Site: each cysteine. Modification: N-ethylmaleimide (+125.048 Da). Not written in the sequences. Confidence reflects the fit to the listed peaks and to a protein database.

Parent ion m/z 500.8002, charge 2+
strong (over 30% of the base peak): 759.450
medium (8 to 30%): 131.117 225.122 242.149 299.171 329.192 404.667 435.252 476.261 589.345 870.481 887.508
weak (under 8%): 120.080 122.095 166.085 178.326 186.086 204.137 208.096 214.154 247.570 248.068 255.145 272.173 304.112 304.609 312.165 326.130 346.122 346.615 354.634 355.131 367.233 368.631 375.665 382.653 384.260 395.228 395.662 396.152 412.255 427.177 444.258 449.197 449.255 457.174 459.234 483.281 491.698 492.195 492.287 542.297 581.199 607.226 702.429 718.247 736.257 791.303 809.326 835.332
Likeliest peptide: LQGLLFGPR (prob. 99%)
Modified residues: none; Chemical formula: C47H77N13O11; Theoretical neutral mass: 999.5866 Da; Explained intensity: 67%; Backbone bonds with an ion: 7 of 8; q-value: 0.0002; Neutral mass: 999.586 Da; Residues whose order the peaks leave open: P8-R9
Peak identities: {"imm F": 120.080, "int(QG)": 186.086, "a2": 214.154, "b2-NH3": 225.122, "b2": 242.149, "y2-NH3": 255.145, "y2": 272.173, "b3": 299.171, "y3-NH3": 312.165, "y3": 329.192, "a4": 384.260, "b4-NH3": 395.228, "b4": 412.255, "y8++": 444.258, "y4-NH3": 459.234, "y4": 476.261, "p-NH3++": 492.287, "y5": 589.345, "y6": 702.429, "y7": 759.450, "y8-NH3": 870.481, "y8": 887.508}

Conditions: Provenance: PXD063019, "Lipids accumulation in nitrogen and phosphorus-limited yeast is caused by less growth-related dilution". Species listed for the study: Yarrowia lipolytica and Rhodotorula toruloides. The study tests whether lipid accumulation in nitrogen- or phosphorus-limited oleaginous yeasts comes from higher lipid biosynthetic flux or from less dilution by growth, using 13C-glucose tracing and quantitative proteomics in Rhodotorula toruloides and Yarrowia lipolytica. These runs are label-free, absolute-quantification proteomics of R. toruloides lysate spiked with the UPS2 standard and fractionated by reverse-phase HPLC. Conditions of this sample: strain: IFO0880; material: cells; method: label-free data-dependent acquisition, Orbitrap Fusion Lumos. Digestion of the proteins employed trypsin. Precursors were fragmented using HCD.